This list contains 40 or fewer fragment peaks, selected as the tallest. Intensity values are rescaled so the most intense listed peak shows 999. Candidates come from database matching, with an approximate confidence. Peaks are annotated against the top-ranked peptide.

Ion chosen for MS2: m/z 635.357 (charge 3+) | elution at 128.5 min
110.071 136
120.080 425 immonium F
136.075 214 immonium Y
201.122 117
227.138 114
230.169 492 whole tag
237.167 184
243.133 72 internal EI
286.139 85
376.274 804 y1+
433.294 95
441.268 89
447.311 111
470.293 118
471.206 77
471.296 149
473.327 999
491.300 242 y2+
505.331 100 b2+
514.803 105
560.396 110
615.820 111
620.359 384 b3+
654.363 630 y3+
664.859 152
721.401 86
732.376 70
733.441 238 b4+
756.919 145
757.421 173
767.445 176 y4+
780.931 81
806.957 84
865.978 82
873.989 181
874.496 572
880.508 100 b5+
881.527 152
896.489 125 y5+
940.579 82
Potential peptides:
1) FK(tmt)DIFQEIYDK(tmt) (confidence 99%)
Modified residues: a TMT 6/10/11-plex tag on K2 and a TMT 6/10/11-plex tag on K11
Monoisotopic mass: 1903.0497 Da
Share of listed intensity explained: 47%
Cleavages seen: 9 of 10
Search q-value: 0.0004
Precursor neutral mass: 1903.049 Da
Order not shown by the fragments: F1-K2

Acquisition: The sample originates from Felis catus. Sample conditions: material: kidney cortex. Enzyme used for proteolysis: trypsin. Spectrometer: Orbitrap Fusion Lumos.